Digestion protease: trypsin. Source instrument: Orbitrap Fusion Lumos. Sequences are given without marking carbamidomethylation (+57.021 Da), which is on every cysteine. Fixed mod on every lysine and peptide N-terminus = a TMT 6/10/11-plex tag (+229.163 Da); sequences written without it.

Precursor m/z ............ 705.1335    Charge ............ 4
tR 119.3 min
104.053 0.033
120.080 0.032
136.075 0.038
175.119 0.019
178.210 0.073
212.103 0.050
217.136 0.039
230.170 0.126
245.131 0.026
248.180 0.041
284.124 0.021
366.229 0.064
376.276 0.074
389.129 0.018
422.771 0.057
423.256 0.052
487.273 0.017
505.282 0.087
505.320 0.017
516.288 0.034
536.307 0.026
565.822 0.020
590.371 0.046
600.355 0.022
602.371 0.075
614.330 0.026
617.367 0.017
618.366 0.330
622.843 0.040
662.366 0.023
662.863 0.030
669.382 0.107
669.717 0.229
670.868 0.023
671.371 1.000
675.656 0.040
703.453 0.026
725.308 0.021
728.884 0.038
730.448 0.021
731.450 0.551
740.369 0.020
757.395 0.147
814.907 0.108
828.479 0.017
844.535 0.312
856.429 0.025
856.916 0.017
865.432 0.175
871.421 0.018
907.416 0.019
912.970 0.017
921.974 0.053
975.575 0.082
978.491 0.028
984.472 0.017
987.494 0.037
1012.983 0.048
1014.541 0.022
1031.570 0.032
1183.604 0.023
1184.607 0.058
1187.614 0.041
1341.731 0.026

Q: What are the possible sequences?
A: STSIIIMLTDGDPNVGESRPEK
Match probability: 99%
Runners-up: n/a

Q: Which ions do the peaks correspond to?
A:
Imm-M 104.053
int. PN 212.103
int. IM-28 217.136
whole tag 230.170
int. IM 245.131
y1 376.276
int. TDGD 389.129
y5^2 423.256
b3-18 487.273
b3 505.282
y2 505.320
y7^2 516.288
y8^2 565.822
a4 590.371
b4-18 600.355
y3 602.371
y9-17^2 614.330
b4 618.366
y9^2 622.843
y10-18^2 662.366
y10-17^2 662.863
y10^2 671.371
a5 703.453
y11^2 728.884
b5 731.450
y12^2 757.395
y13^2 814.907
y5-17 828.479
b6 844.535
y14-18^2 856.429
y14-17^2 856.916
y14^2 865.432
y15-18^2 912.970
y15^2 921.974
b7 975.575
y16-18^2 978.491
y16^2 987.494
y7-17 1014.541
y7 1031.570
y10 1341.731

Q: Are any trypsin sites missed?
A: No missed sites.